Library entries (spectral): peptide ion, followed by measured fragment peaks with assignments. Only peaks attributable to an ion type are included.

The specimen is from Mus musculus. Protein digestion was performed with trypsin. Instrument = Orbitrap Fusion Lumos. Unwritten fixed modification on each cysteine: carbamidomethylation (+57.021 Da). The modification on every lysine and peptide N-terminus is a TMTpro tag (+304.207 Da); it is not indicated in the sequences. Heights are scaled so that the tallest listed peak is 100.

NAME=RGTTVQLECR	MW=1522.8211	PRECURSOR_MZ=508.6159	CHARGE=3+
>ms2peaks
335.151;100 "y2" / 474.287;63 "b6++" / 175.120;61 "y1" / 1063.526;60 "y9" / 705.338;58 "y5" / 577.277;40 "y4" / 318.125;38 "y2-NH3" / 703.410;27 "b4-NH3" / 804.412;27 "y6" / 688.315;26 "y5-NH3"
158.093;25 "y1-NH3" / 905.452;23 "y7" / 112.088;22 "R-NH3 immonium" / 464.193;21 "y3" / 101.071;21 "Q immonium" / 1006.514;18 "y8" / 410.256;18 "b5++" / 602.367;17 "b3-NH3" / 530.827;16 "b7++" / 102.055;15 "E immonium"
947.565;12 "b6"
Estimated confidence: secure

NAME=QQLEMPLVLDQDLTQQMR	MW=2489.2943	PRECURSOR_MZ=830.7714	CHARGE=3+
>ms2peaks
803.461;100 "b4" / 934.506;68 "b5" / 561.334;46 "b2" / 211.146;31 "internal PL" / 104.054;26 "M immonium" / 433.278;25 "b1" / 1134.530;23 "y9" / 776.417;23 "y6" / 175.120;22 "y1" / 674.419;21 "b3"
183.150;21 "internal PL-CO" / 663.328;20 "y5" / 1247.615;19 "y10" / 1019.496;18 "y8" / 891.449;16 "y7" / 101.071;14 "Q immonium" / 1002.485;13 "y8-NH3" / 1346.678;11 "y11" / 775.463;10 "a4" / 102.056;9 "E immonium"
310.215;8 "internal PLV"
Estimated confidence: probable

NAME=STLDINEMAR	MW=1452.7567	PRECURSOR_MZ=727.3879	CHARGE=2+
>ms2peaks
733.372;100 "y6" / 721.410;57 "b4" / 175.120;54 "y1" / 305.216;30 "intact tag" / 377.199;23 "y3" / 834.490;13 "b5" / 1077.577;12 "b7" / 493.297;11 "b2" / 603.263;10 "y5-NH3" / 158.094;10 "y1-NH3"
948.543;10 "b6" / 472.206;9 "internal DINE" / 848.395;9 "y7" / 112.087;8 "R-NH3 immonium" / 944.471;7 "y8-NH3"
Estimated confidence: secure

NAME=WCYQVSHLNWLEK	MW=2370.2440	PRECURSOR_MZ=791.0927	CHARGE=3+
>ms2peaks
110.072;100 "H immonium" / 451.321;36 "y1" / 136.076;33 "Y immonium" / 942.458;31 "b4" / 651.328;25 "b2" / 580.364;20 "y2" / 1041.522;20 "b5" / 305.217;20 "intact tag" / 814.395;19 "b3" / 1128.549;19 "b6"
1110.538;18 "b6-H2O" / 159.093;17 "W immonium" / 693.450;13 "y3" / 624.305;12 "b7-H2O++" / 746.876;10 "b9++" / 225.100;10 "internal SH" / 879.530;8 "y4" / 491.296;7 "b1" / 197.105;7 "internal SH-CO" / 993.575;7 "y5"
101.072;7 "Q immonium" / 292.130;6 "internal YQ"
Estimated confidence: secure

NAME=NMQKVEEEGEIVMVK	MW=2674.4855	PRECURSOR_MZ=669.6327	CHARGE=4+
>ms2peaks
451.323;100 "y1" / 891.967;89 "b10++" / 550.390;64 "y2" / 555.837;50 "b4++" / 605.373;48 "b5++" / 681.431;39 "y3" / 827.445;28 "b9++" / 734.412;27 "b7++" / 305.216;21 "intact tag" / 780.501;17 "y4"
102.055;14 "E immonium" / 948.516;14 "b11++" / 104.054;12 "M immonium" / 419.260;12 "b1" / 550.294;9 "b2" / 187.073;8 "internal EG" / 798.943;8 "b8++"
Estimated confidence: secure